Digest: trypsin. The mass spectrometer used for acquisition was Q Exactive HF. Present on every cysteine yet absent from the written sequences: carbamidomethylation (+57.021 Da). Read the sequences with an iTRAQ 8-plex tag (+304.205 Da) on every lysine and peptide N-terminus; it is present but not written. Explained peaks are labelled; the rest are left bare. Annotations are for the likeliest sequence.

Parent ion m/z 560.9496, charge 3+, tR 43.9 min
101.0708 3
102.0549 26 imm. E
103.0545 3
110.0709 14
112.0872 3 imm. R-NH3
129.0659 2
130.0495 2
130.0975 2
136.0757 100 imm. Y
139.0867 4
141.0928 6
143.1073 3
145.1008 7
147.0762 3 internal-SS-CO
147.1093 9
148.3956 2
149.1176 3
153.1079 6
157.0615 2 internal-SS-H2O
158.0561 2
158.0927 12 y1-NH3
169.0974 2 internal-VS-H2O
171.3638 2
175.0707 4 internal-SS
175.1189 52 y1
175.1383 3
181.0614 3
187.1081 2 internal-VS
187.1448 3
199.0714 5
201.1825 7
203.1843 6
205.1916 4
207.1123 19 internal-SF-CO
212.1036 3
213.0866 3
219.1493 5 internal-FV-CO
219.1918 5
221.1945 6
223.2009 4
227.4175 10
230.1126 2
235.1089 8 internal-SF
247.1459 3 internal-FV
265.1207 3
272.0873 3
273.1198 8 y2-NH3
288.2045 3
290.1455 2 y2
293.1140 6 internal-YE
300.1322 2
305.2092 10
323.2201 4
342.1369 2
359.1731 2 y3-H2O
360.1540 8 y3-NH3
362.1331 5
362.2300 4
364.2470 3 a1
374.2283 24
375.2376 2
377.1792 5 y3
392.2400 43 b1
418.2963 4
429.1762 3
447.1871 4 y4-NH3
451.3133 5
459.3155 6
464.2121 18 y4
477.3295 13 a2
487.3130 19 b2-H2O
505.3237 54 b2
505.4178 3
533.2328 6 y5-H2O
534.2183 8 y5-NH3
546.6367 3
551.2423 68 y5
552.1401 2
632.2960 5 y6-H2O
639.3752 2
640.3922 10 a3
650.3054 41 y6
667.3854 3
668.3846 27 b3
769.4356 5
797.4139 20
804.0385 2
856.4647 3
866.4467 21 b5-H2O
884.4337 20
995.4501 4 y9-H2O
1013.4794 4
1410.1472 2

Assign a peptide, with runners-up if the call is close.
1. SLYESFVSSSDR: firm

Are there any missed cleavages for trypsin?
There are none.

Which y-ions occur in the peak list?
y1, y2, y3, y4, y5 and y6.

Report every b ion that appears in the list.
b1, b2 and b3.